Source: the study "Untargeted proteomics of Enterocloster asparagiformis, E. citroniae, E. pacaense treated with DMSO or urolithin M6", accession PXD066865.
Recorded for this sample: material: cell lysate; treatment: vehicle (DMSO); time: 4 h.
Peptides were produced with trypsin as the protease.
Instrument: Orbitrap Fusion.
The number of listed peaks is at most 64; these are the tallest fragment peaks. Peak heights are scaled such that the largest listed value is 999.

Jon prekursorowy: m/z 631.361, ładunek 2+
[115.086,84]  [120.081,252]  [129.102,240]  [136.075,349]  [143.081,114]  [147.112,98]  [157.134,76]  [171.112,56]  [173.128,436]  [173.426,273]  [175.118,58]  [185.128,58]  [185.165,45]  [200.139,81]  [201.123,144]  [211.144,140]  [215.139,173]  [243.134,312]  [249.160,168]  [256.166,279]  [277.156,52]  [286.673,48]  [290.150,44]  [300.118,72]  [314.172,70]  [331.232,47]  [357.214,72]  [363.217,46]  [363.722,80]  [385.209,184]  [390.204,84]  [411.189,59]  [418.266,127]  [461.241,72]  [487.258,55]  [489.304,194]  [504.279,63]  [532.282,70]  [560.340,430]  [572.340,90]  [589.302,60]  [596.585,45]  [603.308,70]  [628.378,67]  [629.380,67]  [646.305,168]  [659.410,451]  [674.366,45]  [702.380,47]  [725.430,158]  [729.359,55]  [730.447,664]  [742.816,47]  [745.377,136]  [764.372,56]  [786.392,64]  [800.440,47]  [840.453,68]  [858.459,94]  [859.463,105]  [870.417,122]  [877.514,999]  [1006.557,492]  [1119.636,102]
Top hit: AALEFAVAASALK
Conf.: confident, 99%
Chemical formula: C58H96N14O17; Calculated mass: 1260.7078 Da; Intensity explained: 62%; Neutral mass: 1260.707 Da; Order taken from the database: A11-L12
Ions assigned: 115.086 a2, 120.081 imm(F), 129.102 y1-H2O, 143.081 b2, 147.112 y1, 157.134 internal AL-CO, 171.112 internal AV, 185.128 internal AL, 215.139 internal LE-CO, 243.134 internal LE, 256.166 b3, 314.172 internal ALE, 331.232 y3, 357.214 y8-NH3^2+, 385.209 b4, 390.204 internal LEF, 418.266 y4, 461.241 internal ALEF, 489.304 y5, 504.279 a5, 532.282 b5, 560.340 y6, 603.308 b6, 659.410 y7, 702.380 b7, 730.447 y8, 877.514 y9, 1006.557 y10, 1119.636 y11